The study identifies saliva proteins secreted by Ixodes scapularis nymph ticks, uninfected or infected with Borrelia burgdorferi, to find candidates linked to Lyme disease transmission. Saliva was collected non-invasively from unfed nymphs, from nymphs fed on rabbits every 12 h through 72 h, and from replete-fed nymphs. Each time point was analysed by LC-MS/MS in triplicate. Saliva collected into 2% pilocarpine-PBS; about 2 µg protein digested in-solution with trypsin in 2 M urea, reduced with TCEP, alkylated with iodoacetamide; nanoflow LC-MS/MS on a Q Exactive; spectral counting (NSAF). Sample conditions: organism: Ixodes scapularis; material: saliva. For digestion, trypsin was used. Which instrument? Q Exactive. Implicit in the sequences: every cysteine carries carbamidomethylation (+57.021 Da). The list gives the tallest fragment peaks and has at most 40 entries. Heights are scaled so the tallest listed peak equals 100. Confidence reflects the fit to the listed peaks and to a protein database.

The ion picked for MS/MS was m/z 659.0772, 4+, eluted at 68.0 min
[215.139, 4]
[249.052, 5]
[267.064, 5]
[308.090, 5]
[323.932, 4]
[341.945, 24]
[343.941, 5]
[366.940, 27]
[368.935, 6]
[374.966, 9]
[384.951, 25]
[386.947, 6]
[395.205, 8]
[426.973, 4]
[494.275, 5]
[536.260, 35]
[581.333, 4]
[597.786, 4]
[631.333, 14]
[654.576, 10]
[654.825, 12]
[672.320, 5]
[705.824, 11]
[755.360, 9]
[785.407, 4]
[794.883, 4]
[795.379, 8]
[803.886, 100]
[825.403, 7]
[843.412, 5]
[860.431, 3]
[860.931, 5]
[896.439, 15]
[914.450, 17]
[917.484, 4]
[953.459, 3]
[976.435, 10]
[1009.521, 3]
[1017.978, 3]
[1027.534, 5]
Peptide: ELKEVEDALPVTDREYDHVYGR [50%]; or EIKEVEDALPVTDREYDHVYGR [50%]
Mass alone cannot separate the I and L versions.
Observed mass: 2632.280 Da
Assigned peaks for the first candidate:
215.139: a2
395.205: y3
494.275: y4
536.260: y13+++
581.333: b5-H2O
597.786: y9++
631.333: y5
654.576: prec-H2O++++
654.825: prec-NH3++++
705.824: y11++
755.360: y12++
794.883: y13-H2O++
795.379: y13-NH3++
803.886: y13++
825.403: b7-H2O
843.412: b7
860.431: y14++
860.931: y14++ isotope
896.439: b8-H2O
914.450: b8
953.459: y16++
1009.521: b9-H2O
1017.978: y17++
1027.534: b9